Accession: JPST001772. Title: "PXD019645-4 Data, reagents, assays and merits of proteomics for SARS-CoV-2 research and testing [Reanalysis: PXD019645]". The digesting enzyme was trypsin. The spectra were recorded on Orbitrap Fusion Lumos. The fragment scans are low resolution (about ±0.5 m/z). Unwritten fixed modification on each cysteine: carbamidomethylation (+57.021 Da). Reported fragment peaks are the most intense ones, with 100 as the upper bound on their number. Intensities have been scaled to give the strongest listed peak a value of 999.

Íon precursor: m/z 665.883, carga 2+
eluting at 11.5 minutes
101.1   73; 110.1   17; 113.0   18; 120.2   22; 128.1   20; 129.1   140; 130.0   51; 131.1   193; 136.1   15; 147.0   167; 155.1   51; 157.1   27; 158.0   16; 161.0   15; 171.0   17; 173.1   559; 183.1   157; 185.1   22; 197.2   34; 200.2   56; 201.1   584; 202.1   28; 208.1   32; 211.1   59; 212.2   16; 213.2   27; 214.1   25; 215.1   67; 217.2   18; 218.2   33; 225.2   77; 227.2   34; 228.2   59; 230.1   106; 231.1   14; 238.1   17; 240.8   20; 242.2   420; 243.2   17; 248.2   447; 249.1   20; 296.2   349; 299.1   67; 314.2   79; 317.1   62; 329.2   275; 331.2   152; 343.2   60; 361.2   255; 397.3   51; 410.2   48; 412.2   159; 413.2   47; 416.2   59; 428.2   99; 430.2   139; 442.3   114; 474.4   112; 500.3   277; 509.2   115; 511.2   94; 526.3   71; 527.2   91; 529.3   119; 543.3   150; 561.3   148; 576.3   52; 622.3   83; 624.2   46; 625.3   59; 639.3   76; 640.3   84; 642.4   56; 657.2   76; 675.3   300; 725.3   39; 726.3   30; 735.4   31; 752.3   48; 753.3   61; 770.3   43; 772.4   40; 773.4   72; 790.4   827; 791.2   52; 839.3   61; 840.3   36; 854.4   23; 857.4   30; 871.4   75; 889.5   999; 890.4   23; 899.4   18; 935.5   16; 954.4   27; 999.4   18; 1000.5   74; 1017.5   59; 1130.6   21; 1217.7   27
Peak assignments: y(1) = 147.0 | y(2) = 248.2 | y(3) = 361.2 | y(4) = 474.4 | y(5) = 561.3 | y(6) = 675.3 | y(7) = 790.4 | y(8) = 889.5 | y(9) = 1017.5 | y(9)^2 = 509.2 | y(10) = 1130.6 | y(11) = 1217.7 | b(2) = 201.1 | b(3) = 314.2 | b(4) = 442.3 | b(7) = 770.3 | b(8) = 857.4 | y(1)-18 = 129.1 | y(2)-18 = 230.1 | y(3)-18 = 343.2 | y(5)-18 = 543.3 | y(6)-18^2 = 329.2 | y(7)-18 = 772.4 | y(7)-17 = 773.4 | y(8)-18 = 871.4 | y(9)-17 = 1000.5 | y(9)-18^2 = 500.3 | b(2)-18 = 183.1 | b(3)-18 = 296.2 | b(6)-17 = 639.3 | b(7)-18 = 752.3 | b(7)-17 = 753.3 | a(2) = 173.1 | y(7) iso1 = 791.2 | y(8) iso1 = 890.4
Suggested sequence: ISLQVDNSLITK
Reliability: 99%
PTMs: none
Chemical formula: C58H103N15O20
Intensity explained: 66%
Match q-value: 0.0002
Order taken from the database: none